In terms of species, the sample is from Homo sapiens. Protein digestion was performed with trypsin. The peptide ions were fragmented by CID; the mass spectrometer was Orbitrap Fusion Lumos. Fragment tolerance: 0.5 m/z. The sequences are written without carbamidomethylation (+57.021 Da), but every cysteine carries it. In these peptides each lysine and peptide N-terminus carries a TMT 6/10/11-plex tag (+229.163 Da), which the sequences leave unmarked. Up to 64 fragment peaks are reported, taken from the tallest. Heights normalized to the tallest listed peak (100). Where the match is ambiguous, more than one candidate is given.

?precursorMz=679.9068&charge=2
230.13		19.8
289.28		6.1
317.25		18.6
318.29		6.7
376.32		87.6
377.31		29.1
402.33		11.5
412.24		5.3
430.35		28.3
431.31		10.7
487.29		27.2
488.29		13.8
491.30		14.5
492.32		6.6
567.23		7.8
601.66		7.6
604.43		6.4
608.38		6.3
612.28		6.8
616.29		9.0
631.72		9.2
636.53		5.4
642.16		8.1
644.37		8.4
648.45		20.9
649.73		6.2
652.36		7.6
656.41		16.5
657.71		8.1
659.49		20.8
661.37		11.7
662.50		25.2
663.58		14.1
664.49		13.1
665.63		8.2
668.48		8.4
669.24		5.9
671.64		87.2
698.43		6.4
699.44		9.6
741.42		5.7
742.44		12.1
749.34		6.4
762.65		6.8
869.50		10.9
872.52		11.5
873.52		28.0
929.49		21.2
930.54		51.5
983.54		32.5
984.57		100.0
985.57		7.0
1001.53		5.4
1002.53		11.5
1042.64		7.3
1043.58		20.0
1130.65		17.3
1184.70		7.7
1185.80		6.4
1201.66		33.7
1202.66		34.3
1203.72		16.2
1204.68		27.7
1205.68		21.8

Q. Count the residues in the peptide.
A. 9 residues in total.

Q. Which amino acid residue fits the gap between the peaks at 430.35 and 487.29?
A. Delta = 56.94; match: glycine (G) (residue mass 57.02).

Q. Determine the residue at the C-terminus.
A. It is lysine (K).

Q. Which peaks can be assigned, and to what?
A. y1 = 376.32, y2 = 491.30, y3 = 604.43, y4 = 661.37, y6 = 872.52, y7 = 929.49, y8 = 1042.64, b1 = 317.25, b2 = 430.35, b3 = 487.29, b5 = 698.43, b8 = 983.54, y4-NH3 = 644.37, b2-H2O = 412.24, a1 = 289.28, a2 = 402.33, y1 isotope = 377.31, b2 isotope = 431.31

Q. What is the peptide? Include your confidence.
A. SLGPNGLDK - 0.99

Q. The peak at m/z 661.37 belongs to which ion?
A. m/z 661.37, ion y4, the last 4 residues (GLDK), charge 1+.

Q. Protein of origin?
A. T-complex protein 1 subunit epsilon (CCT5, P48643), residues 51 to 59.